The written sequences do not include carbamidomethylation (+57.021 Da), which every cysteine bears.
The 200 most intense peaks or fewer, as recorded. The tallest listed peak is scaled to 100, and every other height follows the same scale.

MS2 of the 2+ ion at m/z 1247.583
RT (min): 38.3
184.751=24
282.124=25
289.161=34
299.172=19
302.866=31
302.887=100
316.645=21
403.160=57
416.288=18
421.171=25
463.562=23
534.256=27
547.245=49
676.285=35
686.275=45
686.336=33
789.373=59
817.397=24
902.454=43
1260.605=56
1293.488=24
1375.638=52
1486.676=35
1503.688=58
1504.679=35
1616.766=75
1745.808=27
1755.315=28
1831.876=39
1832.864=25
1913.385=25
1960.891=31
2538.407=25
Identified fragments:
289.16 y2
403.16 b4-H2O
421.17 b4
534.26 b5
547.25 y4
676.29 y5
789.37 y6
902.45 y7
1260.61 y10
1375.64 y11
1486.68 y12-NH3
1503.69 y12
1504.68 y12 isotope
1616.77 y13
1831.88 y15
1832.86 y15 isotope
1960.89 y16
Candidate: DFSALESQLQDTQELLQ[Deamidated]EENR (99%)
Theoretical neutral mass: 2493.1507 Da
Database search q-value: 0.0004
Taxon: Mus musculus

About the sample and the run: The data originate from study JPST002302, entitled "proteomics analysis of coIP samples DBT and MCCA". The sample was obtained from Mus musculus. Heart lysates in RIPA buffer immunoprecipitated with anti-DBT, anti-MCCA or IgG on protein G beads; tryptic peptides analysed label-free by nanoLC C18 on Q Exactive HF, positive ESI, data-dependent acquisition. Recorded for this sample: genotype: wild type; treatment: anti-MCCA antibody pull-down. Enzymatic digestion was performed using trypsin. Fragmented by HCD.